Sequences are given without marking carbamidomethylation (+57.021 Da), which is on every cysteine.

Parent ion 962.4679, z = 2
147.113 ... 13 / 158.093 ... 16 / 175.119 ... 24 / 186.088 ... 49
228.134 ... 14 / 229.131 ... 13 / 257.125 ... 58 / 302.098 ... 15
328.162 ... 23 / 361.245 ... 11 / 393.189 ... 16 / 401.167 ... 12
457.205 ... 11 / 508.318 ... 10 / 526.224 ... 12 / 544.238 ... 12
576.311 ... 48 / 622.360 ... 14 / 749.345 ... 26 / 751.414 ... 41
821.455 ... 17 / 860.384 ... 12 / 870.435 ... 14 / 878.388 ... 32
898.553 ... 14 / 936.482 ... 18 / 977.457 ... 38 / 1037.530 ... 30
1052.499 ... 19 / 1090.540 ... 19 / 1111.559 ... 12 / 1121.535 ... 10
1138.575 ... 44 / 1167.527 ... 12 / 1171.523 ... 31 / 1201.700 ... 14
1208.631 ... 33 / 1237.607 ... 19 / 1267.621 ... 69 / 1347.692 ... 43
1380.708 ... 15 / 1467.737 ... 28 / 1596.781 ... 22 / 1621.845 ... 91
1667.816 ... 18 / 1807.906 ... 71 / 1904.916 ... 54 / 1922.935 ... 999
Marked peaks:
  147.113 y1
  361.245 y3
  508.318 y4
  622.360 y5
  821.455 y7
  936.482 y8
  1037.530 y9
  1138.575 y10
  1267.621 y11
  1380.708 y12
  1467.737 y13
  1596.781 y14
  1667.816 y15
  186.088 b2
  257.125 b3
  328.162 b4
  457.205 b5
  544.238 b6
  526.224 b6-H2O
  158.093 a2
  229.131 a3
Best candidate: NAAAESIETTDAQNFTIK (confidence 99%)
PTMs: none
Calculated mass: 1922.9222 Da
Precursor mass error: -0.5 ppm
Matched intensity: 23%
Protein: Oligopeptide-binding protein OppA (oppA2, A0ABY3YZP0)
Position in protein: 81-98
Species: Streptomyces rimosus
Observed mass: 1922.921 Da
Order taken from the database: N1-A2, A12-Q13, T16-I17

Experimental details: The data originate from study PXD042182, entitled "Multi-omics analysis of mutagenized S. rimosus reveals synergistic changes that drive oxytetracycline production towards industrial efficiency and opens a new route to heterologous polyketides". The origin of the sample is Streptomyces rimosus subsp. rimosus. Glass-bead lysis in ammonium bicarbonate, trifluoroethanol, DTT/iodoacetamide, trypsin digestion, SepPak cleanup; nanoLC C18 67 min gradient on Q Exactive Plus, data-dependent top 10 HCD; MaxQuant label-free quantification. The digestion used trypsin. Charge deconvolution was applied to those fragments whose charge was readable.